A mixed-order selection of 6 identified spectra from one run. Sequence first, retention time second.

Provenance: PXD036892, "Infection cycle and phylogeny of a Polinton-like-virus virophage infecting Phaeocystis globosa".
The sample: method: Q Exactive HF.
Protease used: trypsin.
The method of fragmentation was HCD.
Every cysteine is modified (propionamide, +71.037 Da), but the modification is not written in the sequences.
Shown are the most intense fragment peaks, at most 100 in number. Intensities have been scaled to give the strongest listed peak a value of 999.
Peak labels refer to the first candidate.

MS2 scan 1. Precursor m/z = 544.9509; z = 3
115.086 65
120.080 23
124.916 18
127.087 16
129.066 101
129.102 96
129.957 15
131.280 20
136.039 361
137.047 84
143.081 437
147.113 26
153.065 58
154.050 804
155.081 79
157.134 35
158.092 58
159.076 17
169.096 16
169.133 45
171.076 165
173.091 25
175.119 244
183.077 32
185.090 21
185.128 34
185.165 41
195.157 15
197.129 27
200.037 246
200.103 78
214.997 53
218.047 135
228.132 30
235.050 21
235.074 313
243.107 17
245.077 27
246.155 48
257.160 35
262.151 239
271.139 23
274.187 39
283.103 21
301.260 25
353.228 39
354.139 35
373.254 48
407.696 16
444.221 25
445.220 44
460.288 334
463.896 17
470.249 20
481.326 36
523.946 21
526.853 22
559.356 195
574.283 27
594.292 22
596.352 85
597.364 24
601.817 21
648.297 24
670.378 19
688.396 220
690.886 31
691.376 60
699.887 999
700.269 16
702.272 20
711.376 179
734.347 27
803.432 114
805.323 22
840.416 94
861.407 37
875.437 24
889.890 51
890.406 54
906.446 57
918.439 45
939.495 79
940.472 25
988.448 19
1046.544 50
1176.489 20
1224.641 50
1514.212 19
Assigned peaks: 158.09: y1-NH3, 171.08: b2-CH4SO, 175.12: y1, 235.07: b2, 257.16: y2-NH3, 274.19: y2, 353.23: int(PVR), 373.25: y3, 460.29: y4, 481.33: int(PVRK), 559.36: y5, 596.35: int(PVRKD), 670.38: y6-H2O, 688.40: y6, 690.89: y12-H2O(2+), 691.38: y12-NH3(2+), 699.89: y12(2+), 711.38: int(PVRKDD), 803.43: y7, 918.44: y8, 1046.54: y9
Plausible peptides:
1. SM(ox)PVRKDDEVSVVR (99%)
RT (min): 20.7

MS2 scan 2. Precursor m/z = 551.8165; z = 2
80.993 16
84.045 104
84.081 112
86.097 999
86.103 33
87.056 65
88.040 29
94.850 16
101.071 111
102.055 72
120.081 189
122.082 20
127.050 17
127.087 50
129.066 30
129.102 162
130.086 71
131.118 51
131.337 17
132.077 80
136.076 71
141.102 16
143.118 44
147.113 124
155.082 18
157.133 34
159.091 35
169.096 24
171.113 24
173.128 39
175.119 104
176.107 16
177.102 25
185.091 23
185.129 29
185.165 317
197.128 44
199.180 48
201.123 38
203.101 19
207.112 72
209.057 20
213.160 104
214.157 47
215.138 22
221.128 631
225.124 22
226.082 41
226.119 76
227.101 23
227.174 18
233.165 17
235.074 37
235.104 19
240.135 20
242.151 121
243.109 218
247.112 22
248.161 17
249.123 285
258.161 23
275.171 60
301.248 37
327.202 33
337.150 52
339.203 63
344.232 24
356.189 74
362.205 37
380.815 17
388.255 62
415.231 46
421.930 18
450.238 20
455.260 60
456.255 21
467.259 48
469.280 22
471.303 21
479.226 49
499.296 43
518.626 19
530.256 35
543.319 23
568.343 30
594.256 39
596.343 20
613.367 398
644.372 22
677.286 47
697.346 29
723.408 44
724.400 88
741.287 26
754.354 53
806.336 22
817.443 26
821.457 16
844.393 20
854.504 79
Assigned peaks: 84.05: imm(Q-NH3), 84.08: imm(K-NH3), 86.10: imm(L/I), 101.07: imm(Q), 120.08: imm(F), 129.10: y1-H2O, 130.09: y1-NH3, 147.11: y1, 214.16: int(LQ-CO), 221.13: a2, 226.12: int(QP), 242.15: int(LQ), 249.12: b2, 275.17: y2, 339.20: int(LQP), 362.21: b3, 388.26: y3, 467.26: int(LQPQ), 596.34: y5-NH3, 613.37: y5, 724.40: y6-NH3, 854.50: y7
Plausible peptides:
1. TFLQPQLQK (98%)
Another precursor seems to contribute: VINQILTEM(ox)DGM(ox)GAK (3+), giving 213.16: b2, 327.20: b3, 455.26: b4, 479.23: y5, 568.34: b5, 594.26: y6, 741.29: y7
RT (min): 55.9

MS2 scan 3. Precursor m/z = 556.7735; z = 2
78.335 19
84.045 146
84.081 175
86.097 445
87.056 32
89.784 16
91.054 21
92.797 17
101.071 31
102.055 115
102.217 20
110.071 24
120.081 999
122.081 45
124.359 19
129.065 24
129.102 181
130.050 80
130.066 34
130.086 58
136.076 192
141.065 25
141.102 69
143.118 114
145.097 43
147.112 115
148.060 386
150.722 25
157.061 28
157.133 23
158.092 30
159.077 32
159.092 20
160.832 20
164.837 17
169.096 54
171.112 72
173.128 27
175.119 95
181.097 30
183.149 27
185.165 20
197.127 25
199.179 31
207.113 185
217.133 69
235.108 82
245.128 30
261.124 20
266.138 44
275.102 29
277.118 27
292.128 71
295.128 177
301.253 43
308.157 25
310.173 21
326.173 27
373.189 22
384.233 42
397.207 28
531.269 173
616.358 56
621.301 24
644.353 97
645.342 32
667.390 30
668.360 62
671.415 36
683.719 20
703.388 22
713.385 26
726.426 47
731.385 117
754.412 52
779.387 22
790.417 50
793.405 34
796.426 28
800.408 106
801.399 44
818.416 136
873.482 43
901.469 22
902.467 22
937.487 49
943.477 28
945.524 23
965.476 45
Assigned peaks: 84.05: imm(E-H2O), 86.10: imm(L/I), 87.06: imm(N), 102.06: imm(E), 120.08: imm(F), 130.05: y1-H2O, 148.06: y1, 207.11: int(SF-CO), 235.11: int(SF), 261.12: int(M(ox)L), 266.14: b4(2+), 277.12: y2-H2O, 295.13: y2, 384.23: b3, 531.27: b4, 616.36: a5, 644.35: b5, 667.39: b6-CH4SO, 703.39: a6, 731.39: b6, 790.42: a7, 800.41: b7-H2O, 818.42: b7, 937.49: a8, 965.48: b8
Plausible peptides:
1. RLNM(ox)LSSFE (99%)
RT (min): 56.5

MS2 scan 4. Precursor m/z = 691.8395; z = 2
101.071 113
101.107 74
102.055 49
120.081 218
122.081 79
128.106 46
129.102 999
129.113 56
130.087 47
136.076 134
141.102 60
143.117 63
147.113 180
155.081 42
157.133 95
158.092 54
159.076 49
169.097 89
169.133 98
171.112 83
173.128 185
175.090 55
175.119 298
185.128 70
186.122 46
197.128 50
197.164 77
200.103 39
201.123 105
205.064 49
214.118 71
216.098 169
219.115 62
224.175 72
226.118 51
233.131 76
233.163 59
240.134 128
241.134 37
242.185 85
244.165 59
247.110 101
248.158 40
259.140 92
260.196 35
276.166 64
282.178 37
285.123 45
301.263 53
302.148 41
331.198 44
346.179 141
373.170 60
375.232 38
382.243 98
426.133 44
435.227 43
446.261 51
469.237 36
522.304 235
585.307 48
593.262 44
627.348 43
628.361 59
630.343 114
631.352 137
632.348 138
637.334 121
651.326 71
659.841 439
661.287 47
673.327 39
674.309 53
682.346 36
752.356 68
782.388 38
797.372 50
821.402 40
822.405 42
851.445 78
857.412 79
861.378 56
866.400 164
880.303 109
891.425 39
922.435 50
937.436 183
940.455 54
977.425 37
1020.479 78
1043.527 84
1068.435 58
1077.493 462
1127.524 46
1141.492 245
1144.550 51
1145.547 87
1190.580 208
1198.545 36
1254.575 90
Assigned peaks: 101.11: a1, 120.08: imm(F), 129.11: imm(R), 158.09: y1-NH3, 175.12: y1, 224.18: b2-H2O, 242.19: b2, 259.14: y2-NH3, 276.17: y2, 282.18: b3-NH3, 375.23: y3, 382.24: b4-CH4SO, 522.30: y4, 637.33: y5, 659.84: p-CH4SO(2+), 682.35: b7-CH4SO, 752.36: y6, 797.37: b8-CH4SO, 861.38: b8, 866.40: y7, 937.44: y8, 1020.48: y9-CH4SO, 1077.49: y10-CH4SO, 1141.49: y10, 1190.58: y11-CH4SO, 1254.58: y11
Plausible peptides:
1. KLGM(ox)ANDDFVTR (99%)
RT (min): 33.2

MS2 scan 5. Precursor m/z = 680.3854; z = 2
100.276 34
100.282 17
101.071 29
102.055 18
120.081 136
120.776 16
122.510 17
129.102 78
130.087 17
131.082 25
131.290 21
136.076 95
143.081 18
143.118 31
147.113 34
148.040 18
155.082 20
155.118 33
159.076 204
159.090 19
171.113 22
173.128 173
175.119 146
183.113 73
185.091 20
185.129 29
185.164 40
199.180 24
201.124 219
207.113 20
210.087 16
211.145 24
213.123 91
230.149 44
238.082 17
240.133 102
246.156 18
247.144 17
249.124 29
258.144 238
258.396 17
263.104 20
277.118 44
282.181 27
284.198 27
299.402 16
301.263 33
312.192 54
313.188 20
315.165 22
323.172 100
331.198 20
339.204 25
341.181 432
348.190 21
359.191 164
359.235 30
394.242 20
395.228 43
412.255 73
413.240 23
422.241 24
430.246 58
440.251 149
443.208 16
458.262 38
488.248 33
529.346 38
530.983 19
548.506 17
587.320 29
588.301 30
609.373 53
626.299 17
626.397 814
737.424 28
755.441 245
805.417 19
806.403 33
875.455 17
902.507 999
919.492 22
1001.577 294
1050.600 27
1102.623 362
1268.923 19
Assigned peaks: 102.06: imm(E), 120.08: imm(F), 131.08: a2, 143.12: int(GL-CO), 155.08: int(PG), 159.08: b2, 171.11: int(GL), 173.13: int(VT-CO), 175.12: y1, 183.11: int(VT-H2O), 185.13: int(LA), 201.12: int(VT), 230.15: a3, 240.13: b3-H2O, 246.16: y2, 247.14: int(VF), 249.12: int(FE-CO), 258.14: b3, 277.12: int(FE), 284.20: int(GLL), 331.20: a4, 341.18: b4-H2O, 348.19: int(TVF), 359.19: b4, 359.24: y3, 440.25: b5-H2O, 458.26: b5, 529.35: y5, 587.32: b6-H2O, 609.37: y6-NH3, 626.40: y6, 737.42: y7-H2O, 755.44: y7, 902.51: y8, 1001.58: y9, 1102.62: y10
Plausible peptides:
1. TGVTVFEPGLLAR (99%)
RT (min): 103.9

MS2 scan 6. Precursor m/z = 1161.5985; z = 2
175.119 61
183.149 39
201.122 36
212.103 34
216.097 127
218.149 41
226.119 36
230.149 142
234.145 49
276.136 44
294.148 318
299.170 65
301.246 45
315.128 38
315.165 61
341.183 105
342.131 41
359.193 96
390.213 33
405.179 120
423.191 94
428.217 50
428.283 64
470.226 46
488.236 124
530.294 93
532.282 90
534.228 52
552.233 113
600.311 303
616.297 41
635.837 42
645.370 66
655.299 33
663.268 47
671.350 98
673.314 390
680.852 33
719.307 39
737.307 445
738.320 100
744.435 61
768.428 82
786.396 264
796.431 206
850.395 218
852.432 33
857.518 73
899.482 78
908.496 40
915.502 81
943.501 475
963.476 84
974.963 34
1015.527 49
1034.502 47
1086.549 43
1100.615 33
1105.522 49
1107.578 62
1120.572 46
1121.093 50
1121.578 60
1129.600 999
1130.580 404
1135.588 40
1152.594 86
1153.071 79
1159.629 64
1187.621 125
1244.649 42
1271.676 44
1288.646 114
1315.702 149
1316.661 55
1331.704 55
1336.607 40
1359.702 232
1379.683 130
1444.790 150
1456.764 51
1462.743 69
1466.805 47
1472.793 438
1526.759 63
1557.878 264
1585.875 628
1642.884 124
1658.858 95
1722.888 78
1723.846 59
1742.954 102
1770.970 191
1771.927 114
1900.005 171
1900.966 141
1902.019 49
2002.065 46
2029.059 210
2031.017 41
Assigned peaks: 216.10: b2, 230.15: y2-CH4SO, 276.14: y2-H2O, 294.15: y2, 299.17: int(IGQ), 315.13: int(GQE), 315.17: b3, 359.19: y3-CH4SO, 405.18: y3-H2O, 423.19: y3, 428.22: int(IGQE), 488.24: y4-CH4SO, 530.29: int(PFTAI), 534.23: y4-H2O, 552.23: y4, 600.31: b5, 616.30: y5-CH4SO, 635.84: b11-H2O(2+), 663.27: y5-NH3, 671.35: b12-H2O(2+), 673.31: y6-CH4SO, 719.31: y6-H2O, 737.31: y6, 786.40: y7-CH4SO, 796.43: b7, 850.40: y7, 899.48: y8-CH4SO, 915.50: a8, 943.50: b8, 963.48: y8, 1034.50: y9, 1129.60: p-CH4SO(2+), 1135.59: y10, 1152.59: p-H2O(2+), 1153.07: p-NH3(2+), 1159.63: a10, 1187.62: b10, 1288.65: b11, 1331.70: a12, 1359.70: b12, 1379.68: y12, 1444.79: a13, 1472.79: b13, 1526.76: y13, 1557.88: a14, 1585.88: b14, 1642.88: b15, 1722.89: y15, 1742.95: a16, 1770.97: b16, 1900.01: b17, 2029.06: b18
Plausible peptides:
1. TNVERPVFPFTAIIGQEEM(ox)K (99%)
RT (min): 127.2